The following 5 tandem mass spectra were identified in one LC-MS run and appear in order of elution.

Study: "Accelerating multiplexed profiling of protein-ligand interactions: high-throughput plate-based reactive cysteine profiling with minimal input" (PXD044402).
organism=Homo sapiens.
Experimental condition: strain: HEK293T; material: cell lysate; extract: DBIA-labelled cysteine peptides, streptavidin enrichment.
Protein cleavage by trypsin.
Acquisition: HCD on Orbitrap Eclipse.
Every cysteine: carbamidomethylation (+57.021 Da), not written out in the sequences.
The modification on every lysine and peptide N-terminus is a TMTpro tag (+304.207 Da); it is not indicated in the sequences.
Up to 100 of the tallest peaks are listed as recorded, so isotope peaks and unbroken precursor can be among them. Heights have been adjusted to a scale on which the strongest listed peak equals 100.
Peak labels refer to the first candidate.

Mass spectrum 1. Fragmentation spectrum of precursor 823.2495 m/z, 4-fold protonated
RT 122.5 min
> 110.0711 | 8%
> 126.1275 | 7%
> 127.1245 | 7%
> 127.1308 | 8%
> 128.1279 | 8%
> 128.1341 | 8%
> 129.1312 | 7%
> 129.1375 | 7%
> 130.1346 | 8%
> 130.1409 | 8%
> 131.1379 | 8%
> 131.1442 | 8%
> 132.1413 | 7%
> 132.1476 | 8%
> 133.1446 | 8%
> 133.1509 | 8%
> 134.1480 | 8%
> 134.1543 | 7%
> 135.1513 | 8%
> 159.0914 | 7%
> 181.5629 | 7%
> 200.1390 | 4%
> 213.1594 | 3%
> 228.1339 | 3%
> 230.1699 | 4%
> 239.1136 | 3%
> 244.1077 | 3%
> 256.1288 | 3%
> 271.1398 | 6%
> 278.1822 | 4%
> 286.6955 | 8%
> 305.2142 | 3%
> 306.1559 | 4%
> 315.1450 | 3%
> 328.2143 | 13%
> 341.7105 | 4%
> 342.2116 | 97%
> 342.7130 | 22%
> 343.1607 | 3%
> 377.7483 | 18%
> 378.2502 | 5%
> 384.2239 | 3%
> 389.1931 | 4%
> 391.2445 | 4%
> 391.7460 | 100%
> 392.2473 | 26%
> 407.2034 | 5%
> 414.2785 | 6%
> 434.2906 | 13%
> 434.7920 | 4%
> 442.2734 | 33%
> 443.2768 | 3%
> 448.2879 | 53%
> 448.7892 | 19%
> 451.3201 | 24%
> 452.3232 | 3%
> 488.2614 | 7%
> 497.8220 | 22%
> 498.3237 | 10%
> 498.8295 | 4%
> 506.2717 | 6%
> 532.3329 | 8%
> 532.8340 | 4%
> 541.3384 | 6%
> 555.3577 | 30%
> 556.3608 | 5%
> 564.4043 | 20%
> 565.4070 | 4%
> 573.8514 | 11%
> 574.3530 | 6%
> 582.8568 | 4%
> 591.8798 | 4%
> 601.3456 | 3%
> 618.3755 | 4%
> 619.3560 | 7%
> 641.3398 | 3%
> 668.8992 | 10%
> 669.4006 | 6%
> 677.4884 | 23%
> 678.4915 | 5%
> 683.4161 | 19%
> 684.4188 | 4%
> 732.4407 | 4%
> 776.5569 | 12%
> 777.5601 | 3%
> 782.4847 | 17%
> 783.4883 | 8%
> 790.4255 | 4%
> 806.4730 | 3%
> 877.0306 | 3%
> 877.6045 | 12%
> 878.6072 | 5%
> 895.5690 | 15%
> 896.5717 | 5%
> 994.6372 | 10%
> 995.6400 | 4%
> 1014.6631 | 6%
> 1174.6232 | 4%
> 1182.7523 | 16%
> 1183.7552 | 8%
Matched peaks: 451.3201 y1, 564.4043 y2, 677.4884 y3, 776.5569 y4, 877.6045 y5, 1014.6631 y6, 1182.7523 y8, 591.8798 y8 2+, 442.2734 b1, 555.3577 b2, 278.1822 b2 2+, 683.4161 b3, 342.2116 b3 2+, 782.4847 b4, 391.7460 b4 2+, 895.5690 b5, 448.2879 b5 2+, 994.6372 b6, 497.8220 b6 2+, 541.3384 b7 2+, 434.2906 y1-NH3, 532.3329 b7-H2O 2+, 582.8568 b8-H2O 2+, 618.3755 b9-H2O 2+, 668.8992 b10-H2O 2+, 414.2785 a1, 200.1390 int QV-CO, 213.1594 int VL, 228.1339 int QV, 239.1136 int HT, 244.1077 int WG, 271.1398 int GVN, 306.1559 int PAH, 315.1450 int AWG, 384.2239 int GVNL, 407.2034 int PAHT, 506.2717 int PAHTV, 619.3560 int PAHTVI, 110.0711 imm H, 159.0914 imm W, 305.2142 intact tag, 126.1275 tag reporter, 127.1245 tag reporter, 127.1308 tag reporter, 128.1279 tag reporter, 128.1341 tag reporter, 129.1312 tag reporter, 129.1375 tag reporter, 130.1346 tag reporter, 130.1409 tag reporter, 131.1379 tag reporter, 131.1442 tag reporter, 132.1413 tag reporter, 132.1476 tag reporter, 133.1446 tag reporter, 133.1509 tag reporter, 134.1480 tag reporter, 134.1543 tag reporter, 135.1513 tag reporter, 342.7130 b3 2+ isotope, 392.2473 b4 2+ isotope, 443.2768 b1 isotope, 448.7892 b5 2+ isotope, 452.3232 y1 isotope, 498.3237 b6 2+ isotope, 498.8295 b6 2+ 2nd isotope, 532.8340 b7-H2O 2+ isotope, 556.3608 b2 isotope, 565.4070 y2 isotope, 669.4006 b10-H2O 2+ isotope, 678.4915 y3 isotope, 684.4188 b3 isotope, 777.5601 y4 isotope, 783.4883 b4 isotope, 878.6072 y5 isotope, 896.5717 b5 isotope, 995.6400 b6 isotope, 1183.7552 y8 isotope
Best candidate: HIQVLVSTATLAWGVNLPAHTVIIK (0.99)
Precursor error: +3.6 ppm
Protein match: U5 small nuclear ribonucleoprotein 200 kDa helicase (SNRNP200, O75643)

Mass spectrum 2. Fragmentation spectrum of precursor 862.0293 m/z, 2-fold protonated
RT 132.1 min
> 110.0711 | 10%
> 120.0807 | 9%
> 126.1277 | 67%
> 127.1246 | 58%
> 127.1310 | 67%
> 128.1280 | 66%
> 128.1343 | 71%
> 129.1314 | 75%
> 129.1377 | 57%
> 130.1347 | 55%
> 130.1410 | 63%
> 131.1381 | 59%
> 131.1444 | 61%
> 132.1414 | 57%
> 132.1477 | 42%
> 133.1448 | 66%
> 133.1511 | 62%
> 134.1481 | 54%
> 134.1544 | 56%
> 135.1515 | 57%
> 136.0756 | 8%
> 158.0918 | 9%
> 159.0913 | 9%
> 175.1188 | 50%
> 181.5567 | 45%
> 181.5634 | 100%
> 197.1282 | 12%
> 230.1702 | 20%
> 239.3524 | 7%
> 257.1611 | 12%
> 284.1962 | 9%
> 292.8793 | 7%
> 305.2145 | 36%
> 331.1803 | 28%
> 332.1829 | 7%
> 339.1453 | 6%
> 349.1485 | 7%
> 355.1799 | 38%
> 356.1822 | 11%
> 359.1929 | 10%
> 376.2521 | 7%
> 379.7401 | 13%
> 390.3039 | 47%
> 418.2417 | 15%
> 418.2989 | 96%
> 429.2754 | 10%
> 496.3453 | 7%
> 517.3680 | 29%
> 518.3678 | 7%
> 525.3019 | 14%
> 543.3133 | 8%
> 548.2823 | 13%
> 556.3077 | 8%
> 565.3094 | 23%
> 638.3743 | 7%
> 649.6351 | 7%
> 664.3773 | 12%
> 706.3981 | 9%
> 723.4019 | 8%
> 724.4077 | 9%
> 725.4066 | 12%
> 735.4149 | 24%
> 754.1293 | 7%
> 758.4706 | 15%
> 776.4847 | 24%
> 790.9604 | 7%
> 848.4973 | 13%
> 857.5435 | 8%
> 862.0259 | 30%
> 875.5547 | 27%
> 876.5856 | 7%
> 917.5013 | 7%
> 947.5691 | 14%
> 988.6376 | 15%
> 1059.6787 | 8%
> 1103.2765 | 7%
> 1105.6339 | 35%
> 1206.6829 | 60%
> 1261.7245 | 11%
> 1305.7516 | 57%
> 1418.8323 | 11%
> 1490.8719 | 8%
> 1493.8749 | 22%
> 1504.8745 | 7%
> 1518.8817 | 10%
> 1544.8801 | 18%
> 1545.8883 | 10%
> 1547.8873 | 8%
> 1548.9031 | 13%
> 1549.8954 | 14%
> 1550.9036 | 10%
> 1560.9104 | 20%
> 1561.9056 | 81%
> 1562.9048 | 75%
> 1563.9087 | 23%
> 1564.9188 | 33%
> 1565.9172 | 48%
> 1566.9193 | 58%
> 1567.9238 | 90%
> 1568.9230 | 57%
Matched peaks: 175.1188 y1, 418.2417 y4, 565.3094 y5, 664.3773 y6, 735.4149 y7, 848.4973 y8, 947.5691 y9, 1105.6339 y11, 1206.6829 y12, 1305.7516 y13, 418.2989 b1, 517.3680 b2, 776.4847 b5, 875.5547 b6, 988.6376 b7, 1059.6787 b8, 158.0918 y1-NH3, 257.1611 y2-NH3, 548.2823 y5-NH3, 758.4706 b5-H2O, 857.5435 b6-H2O, 390.3039 a1, 862.0259 precursor 2+, 284.1962 int VLA, 359.1929 int VTGT, 120.0807 imm F, 305.2145 intact tag, 126.1277 tag reporter, 127.1246 tag reporter, 127.1310 tag reporter, 128.1280 tag reporter, 128.1343 tag reporter, 129.1314 tag reporter, 129.1377 tag reporter, 130.1347 tag reporter, 130.1410 tag reporter, 131.1381 tag reporter, 131.1444 tag reporter, 132.1414 tag reporter, 132.1477 tag reporter, 133.1448 tag reporter, 133.1511 tag reporter, 134.1481 tag reporter, 134.1544 tag reporter, 135.1515 tag reporter, 518.3678 b2 isotope
Best candidate: LVTGTVLAVFGSVR (0.99)
Precursor error: +4.4 ppm
Protein match: DNA polymerase delta subunit 2 (POLD2, P49005)

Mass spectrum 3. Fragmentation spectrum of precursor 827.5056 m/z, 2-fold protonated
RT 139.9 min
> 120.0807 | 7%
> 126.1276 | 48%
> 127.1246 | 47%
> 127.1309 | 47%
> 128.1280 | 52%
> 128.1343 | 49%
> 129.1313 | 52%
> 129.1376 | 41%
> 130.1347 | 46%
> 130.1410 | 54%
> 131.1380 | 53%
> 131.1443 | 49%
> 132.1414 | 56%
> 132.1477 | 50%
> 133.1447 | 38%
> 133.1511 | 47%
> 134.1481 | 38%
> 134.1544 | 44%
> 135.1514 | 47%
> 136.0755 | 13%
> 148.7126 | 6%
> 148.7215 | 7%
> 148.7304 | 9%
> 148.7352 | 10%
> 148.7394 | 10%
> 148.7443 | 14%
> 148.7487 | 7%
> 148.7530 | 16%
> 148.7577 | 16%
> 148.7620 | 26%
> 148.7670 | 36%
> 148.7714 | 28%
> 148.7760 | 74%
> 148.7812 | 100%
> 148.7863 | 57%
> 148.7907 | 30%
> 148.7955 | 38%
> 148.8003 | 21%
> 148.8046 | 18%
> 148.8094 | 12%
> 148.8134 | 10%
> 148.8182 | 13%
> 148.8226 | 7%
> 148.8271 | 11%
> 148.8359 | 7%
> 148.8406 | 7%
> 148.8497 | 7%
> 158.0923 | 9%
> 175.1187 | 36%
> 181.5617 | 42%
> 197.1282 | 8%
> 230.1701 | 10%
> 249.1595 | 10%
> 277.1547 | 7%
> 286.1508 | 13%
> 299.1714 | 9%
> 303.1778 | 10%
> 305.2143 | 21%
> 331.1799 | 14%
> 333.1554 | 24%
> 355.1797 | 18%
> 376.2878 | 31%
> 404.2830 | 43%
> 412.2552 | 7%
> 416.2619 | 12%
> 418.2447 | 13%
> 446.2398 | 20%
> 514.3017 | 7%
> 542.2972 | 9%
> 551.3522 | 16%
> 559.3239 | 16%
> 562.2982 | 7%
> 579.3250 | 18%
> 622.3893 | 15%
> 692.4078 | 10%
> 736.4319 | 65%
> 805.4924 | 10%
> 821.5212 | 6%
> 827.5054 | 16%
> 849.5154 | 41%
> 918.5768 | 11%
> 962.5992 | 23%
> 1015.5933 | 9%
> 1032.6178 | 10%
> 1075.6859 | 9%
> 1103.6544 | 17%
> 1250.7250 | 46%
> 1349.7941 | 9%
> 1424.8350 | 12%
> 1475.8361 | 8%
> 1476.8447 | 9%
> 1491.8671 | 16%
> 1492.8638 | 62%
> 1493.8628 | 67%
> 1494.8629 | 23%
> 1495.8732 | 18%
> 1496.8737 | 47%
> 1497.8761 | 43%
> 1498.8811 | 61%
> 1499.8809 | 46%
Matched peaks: 175.1187 y1, 303.1778 y2, 416.2619 y3, 579.3250 y4, 692.4078 y5, 805.4924 y6, 918.5768 y7, 1032.6178 y8, 1103.6544 y9, 1250.7250 y10, 404.2830 b1, 551.3522 b2, 622.3893 b3, 736.4319 b4, 849.5154 b5, 962.5992 b6, 1075.6859 b7, 158.0923 y1-NH3, 286.1508 y2-NH3, 562.2982 y4-NH3, 1015.5933 y8-NH3, 376.2878 a1, 821.5212 a5, 827.5054 precursor 2+, 299.1714 int ANI, 333.1554 int FAN, 412.2552 int ANIL, 446.2398 int FANI, 120.0807 imm F, 136.0755 imm Y, 305.2143 intact tag, 126.1276 tag reporter, 127.1246 tag reporter, 127.1309 tag reporter, 128.1280 tag reporter, 128.1343 tag reporter, 129.1313 tag reporter, 129.1376 tag reporter, 130.1347 tag reporter, 130.1410 tag reporter, 131.1380 tag reporter, 131.1443 tag reporter, 132.1414 tag reporter, 132.1477 tag reporter, 133.1447 tag reporter, 133.1511 tag reporter, 134.1481 tag reporter, 134.1544 tag reporter, 135.1514 tag reporter
Best candidate: VFANILLYIQR (0.99)
Precursor error: +1.7 ppm
Protein match: Eukaryotic translation initiation factor 3 subunit L (EIF3L, Q9Y262)

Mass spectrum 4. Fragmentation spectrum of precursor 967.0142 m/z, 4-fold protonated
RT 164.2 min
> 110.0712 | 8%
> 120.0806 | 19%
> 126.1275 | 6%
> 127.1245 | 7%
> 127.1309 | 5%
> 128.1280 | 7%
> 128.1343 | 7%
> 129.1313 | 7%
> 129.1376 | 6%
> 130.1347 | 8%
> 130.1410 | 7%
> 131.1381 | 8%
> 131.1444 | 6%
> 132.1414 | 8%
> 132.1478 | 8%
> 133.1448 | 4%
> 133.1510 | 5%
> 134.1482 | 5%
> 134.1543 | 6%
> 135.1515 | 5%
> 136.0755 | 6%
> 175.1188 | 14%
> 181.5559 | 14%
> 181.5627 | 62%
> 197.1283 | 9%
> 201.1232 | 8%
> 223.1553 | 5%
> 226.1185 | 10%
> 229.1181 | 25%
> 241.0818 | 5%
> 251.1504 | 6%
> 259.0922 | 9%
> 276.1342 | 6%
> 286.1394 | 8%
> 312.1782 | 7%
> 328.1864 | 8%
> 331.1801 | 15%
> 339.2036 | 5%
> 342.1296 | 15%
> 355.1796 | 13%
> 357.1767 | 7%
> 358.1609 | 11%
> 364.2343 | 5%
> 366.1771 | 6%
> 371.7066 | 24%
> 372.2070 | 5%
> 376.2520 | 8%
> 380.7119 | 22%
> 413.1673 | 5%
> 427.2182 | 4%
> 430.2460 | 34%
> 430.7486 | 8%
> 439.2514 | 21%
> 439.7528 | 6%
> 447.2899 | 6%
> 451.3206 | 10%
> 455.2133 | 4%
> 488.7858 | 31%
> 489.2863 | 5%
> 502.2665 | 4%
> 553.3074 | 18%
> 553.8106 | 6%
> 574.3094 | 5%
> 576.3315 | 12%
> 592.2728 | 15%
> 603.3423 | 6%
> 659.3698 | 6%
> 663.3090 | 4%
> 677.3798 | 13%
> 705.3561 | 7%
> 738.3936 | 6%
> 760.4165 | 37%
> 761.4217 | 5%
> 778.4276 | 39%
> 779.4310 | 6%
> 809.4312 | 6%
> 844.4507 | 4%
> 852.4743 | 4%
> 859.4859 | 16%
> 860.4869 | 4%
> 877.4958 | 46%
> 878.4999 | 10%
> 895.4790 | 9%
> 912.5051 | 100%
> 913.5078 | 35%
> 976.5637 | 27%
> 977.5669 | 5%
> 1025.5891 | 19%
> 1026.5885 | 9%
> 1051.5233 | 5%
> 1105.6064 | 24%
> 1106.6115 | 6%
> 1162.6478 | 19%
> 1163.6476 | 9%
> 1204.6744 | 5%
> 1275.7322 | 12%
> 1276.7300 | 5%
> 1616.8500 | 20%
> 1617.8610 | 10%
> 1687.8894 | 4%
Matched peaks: 175.1188 y1, 312.1782 y2, 574.3094 y4, 912.5051 y7, 1025.5891 y8, 1162.6478 y9, 1275.7322 y10, 1616.8500 y13, 1687.8894 y14, 844.4507 y14 2+, 376.2520 b1, 447.2899 b2, 576.3315 b3, 677.3798 b4, 778.4276 b5, 877.4958 b6, 976.5637 b7, 1105.6064 b8, 1204.6744 b9, 895.4790 y7-NH3, 659.3698 b4-H2O, 859.4859 b6-H2O, 201.1232 int TV, 223.1553 int IH-CO, 226.1185 int PQ, 229.1181 int VE, 241.0818 int EE-H2O, 251.1504 int IH, 259.0922 int EE, 276.1342 int GAF, 286.1394 int DIG, 328.1864 int VVE, 339.2036 int IPQ, 342.1296 int PED, 357.1767 int DIGA, 358.1609 int EVE, 364.2343 int IHI, 366.1771 int DIH, 413.1673 int APED, 455.2133 int PEDI, 502.2665 int PQIY, 592.2728 int PEDIH, 705.3561 int PEDIHI, 738.3936 int PQIYVH, 110.0712 imm H, 120.0806 imm F, 136.0755 imm Y, 126.1275 tag reporter, 127.1245 tag reporter, 127.1309 tag reporter, 128.1280 tag reporter, 128.1343 tag reporter, 129.1313 tag reporter, 129.1376 tag reporter, 130.1347 tag reporter, 130.1410 tag reporter, 131.1381 tag reporter, 131.1444 tag reporter, 132.1414 tag reporter, 132.1478 tag reporter, 133.1448 tag reporter, 133.1510 tag reporter, 134.1482 tag reporter, 134.1543 tag reporter, 135.1515 tag reporter, 779.4310 b5 isotope, 860.4869 b6-H2O isotope, 878.4999 b6 isotope, 913.5078 y7 isotope, 977.5669 b7 isotope, 1026.5885 y8 isotope, 1106.6115 b8 isotope, 1163.6476 y9 isotope, 1276.7300 y10 isotope, 1617.8610 y13 isotope
Best candidate: AAETTVVEVEEIVDIGAFAPEDIHIPQIYVHR (0.99)
Precursor error: +0.2 ppm
Protein match: Succinyl-CoA:3-ketoacid coenzyme A transferase 1, mitochondrial (OXCT1, P55809)

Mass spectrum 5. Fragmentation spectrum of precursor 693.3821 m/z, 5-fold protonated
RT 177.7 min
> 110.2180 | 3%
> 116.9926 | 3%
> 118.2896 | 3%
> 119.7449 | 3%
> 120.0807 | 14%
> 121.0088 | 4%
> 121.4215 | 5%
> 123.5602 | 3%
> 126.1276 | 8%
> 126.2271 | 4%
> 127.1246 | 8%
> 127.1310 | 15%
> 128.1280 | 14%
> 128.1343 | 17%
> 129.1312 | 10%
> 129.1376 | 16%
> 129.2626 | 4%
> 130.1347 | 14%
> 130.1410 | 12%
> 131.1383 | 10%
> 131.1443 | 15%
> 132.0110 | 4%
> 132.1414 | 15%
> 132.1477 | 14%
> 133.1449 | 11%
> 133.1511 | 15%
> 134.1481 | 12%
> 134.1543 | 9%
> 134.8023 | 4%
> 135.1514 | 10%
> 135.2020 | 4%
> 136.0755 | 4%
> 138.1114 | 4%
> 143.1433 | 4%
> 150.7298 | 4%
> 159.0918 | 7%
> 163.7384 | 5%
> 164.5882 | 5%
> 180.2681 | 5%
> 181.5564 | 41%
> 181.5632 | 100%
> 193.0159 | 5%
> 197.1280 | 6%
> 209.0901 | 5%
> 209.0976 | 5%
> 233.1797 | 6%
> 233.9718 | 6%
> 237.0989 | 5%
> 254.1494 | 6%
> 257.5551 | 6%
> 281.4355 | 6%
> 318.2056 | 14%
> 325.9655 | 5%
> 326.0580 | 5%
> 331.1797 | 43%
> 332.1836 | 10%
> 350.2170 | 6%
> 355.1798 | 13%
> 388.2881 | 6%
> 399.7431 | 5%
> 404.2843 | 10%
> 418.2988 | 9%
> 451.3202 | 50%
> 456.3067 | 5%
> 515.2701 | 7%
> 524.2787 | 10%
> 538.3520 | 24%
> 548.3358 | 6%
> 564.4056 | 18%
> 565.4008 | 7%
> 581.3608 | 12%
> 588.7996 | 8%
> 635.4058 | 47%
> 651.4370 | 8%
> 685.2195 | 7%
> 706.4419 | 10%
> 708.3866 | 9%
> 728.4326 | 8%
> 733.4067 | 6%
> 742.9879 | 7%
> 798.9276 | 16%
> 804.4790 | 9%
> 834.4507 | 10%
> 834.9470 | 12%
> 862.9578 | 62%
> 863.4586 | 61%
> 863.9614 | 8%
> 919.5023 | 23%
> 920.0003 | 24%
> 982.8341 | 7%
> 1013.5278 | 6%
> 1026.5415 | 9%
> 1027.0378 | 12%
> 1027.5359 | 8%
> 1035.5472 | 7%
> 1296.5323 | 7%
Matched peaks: 451.3202 y1, 538.3520 y2, 635.4058 y3, 318.2056 y3 2+, 706.4419 y4, 418.2988 b1, 581.3608 b2, 728.4326 b3, 798.9276 b10 2+, 834.4507 b11 2+, 862.9578 b12 2+, 919.5023 b13 2+, 1035.5472 b15 2+, 1026.5415 b15-H2O 2+, 120.0807 imm F, 136.0755 imm Y, 159.0918 imm W, 126.1276 tag reporter, 127.1246 tag reporter, 127.1310 tag reporter, 128.1280 tag reporter, 128.1343 tag reporter, 129.1312 tag reporter, 129.1376 tag reporter, 130.1347 tag reporter, 130.1410 tag reporter, 131.1383 tag reporter, 131.1443 tag reporter, 132.1414 tag reporter, 132.1477 tag reporter, 133.1449 tag reporter, 133.1511 tag reporter, 134.1481 tag reporter, 134.1543 tag reporter, 135.1514 tag reporter, 834.9470 b11 2+ isotope, 863.4586 b12 2+ isotope, 863.9614 b12 2+ 2nd isotope, 920.0003 b13 2+ isotope, 1027.0378 b15-H2O 2+ isotope, 1027.5359 b15-H2O 2+ 2nd isotope
Best candidate: IYFPIRDSWNAGIMTVMSALSVAPSK (0.90)
Precursor error: +1.2 ppm
Protein match: MICOS complex subunit MIC13 (MICOS13, Q5XKP0)